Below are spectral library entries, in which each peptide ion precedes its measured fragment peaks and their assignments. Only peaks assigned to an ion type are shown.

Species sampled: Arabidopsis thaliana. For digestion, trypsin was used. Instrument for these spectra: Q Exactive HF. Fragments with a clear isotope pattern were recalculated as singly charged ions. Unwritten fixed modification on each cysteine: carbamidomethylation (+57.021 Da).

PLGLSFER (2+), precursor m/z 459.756
70.066 93 Imm-P
86.097 78 Imm-L/I
120.081 15 Imm-F
158.092 3 y_1-17
171.113 4 int(LG)
175.119 16 y_1
183.111 2 int(LS-18)
183.149 100 a_2
201.123 18 int(LS)
211.144 28 b_2
268.165 17 b_3
538.262 17 y_4
651.346 6 y_5
708.367 89 y_6
821.452 36 y_7
918.502 29 prec
Confidence: firm

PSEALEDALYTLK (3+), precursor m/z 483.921
102.055 37 Imm-E
129.102 57 y_1-18
130.086 45 y_1-17
136.076 71 Imm-Y
147.113 80 y_1
260.197 57 y_2
361.244 31 y_3
385.171 88 b_4
498.256 38 b_5
524.309 100 y_4
637.396 49 y_5
742.325 30 b_7
823.452 28 y_7
Confidence: firm